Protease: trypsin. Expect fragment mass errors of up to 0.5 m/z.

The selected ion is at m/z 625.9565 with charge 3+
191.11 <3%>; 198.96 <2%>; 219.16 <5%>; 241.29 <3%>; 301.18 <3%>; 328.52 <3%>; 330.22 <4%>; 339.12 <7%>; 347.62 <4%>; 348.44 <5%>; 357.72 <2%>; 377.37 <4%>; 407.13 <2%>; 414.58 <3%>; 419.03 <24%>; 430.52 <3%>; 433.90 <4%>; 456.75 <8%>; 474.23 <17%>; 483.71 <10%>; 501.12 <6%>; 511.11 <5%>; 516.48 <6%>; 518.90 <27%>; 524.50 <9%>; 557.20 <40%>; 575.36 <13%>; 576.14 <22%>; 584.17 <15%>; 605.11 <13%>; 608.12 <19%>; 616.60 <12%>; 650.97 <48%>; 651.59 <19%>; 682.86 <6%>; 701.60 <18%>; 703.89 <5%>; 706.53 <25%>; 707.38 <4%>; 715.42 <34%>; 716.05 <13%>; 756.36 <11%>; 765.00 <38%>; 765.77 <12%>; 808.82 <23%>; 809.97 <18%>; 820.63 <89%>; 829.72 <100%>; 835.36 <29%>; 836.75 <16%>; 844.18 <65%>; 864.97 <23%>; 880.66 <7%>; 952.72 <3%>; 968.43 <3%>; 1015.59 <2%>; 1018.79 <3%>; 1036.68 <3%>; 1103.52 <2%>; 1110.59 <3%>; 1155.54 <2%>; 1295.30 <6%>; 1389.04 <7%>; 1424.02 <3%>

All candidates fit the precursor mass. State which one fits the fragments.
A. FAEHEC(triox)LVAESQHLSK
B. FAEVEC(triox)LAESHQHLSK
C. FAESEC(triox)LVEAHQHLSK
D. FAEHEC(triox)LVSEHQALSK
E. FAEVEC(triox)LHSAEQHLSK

Best fit: B

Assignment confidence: 90%
What each peak is: y(14)++ = 829.72 | y(14)-H2O++ = 820.63 | y(11)++ = 650.97 | y(13)++ = 765.00 | y(12)++ = 715.42 | y(9)++ = 518.90 | y(12)-H2O++ = 706.53 | y(7)++ = 419.03 | y(15)++ = 864.97 | b(5)+ = 576.14 | y(8)-H2O++ = 474.23 | y(10)++ = 575.36 | y(8)++ = 483.71 | b(2)+ = 219.16 | a(2)+ = 191.11 | y(9)+ = 1036.68